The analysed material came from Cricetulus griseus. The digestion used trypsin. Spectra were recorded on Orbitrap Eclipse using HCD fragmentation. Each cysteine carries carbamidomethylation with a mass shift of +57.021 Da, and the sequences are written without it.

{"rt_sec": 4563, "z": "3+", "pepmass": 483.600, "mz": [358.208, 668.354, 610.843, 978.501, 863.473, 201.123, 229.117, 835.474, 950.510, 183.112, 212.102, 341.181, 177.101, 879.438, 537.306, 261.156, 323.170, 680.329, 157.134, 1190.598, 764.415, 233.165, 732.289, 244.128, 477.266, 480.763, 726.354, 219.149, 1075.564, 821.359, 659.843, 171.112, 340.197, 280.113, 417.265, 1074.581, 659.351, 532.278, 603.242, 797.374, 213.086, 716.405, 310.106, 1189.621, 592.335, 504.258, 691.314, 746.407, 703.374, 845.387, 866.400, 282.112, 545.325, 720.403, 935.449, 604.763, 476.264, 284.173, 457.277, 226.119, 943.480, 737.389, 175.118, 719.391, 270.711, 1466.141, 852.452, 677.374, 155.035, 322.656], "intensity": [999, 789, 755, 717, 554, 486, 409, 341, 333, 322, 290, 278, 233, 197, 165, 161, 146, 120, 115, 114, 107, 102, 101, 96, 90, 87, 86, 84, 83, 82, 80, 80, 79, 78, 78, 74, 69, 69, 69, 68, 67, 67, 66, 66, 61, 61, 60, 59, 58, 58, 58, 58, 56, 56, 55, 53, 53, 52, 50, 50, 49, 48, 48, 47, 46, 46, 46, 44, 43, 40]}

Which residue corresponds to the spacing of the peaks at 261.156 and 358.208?
Measured gap 97.052 versus residue mass 97.053: a match to proline (P).

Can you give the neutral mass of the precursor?
1447.778 Da. Working: subtract the proton mass 1.00728 from the m/z, then multiply by 3.

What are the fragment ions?
y2 +NK: 261.156
y3 +P: 358.208
y4 +V: 457.277
y8++: 480.763
y9++ +L: 537.306
y10++ +F: 610.843
y11++ +D: 668.354
b2 +LD: 229.117
y2-NH3: 244.128
y3-H2O: 340.197
y3-NH3: 341.181
y11-H2O++: 659.351
y11-NH3++: 659.843
a2: 201.123
internal PN: 212.102
internal RPYS: 504.258

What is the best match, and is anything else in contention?
LDFLRPYSVPNK (confidence 99%)

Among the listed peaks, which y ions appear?
y2, y3, y4, y8, y9, y10 and y11.

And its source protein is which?
Proteasome subunit beta (Psmb7, G3I9D3), residues 226 to 237.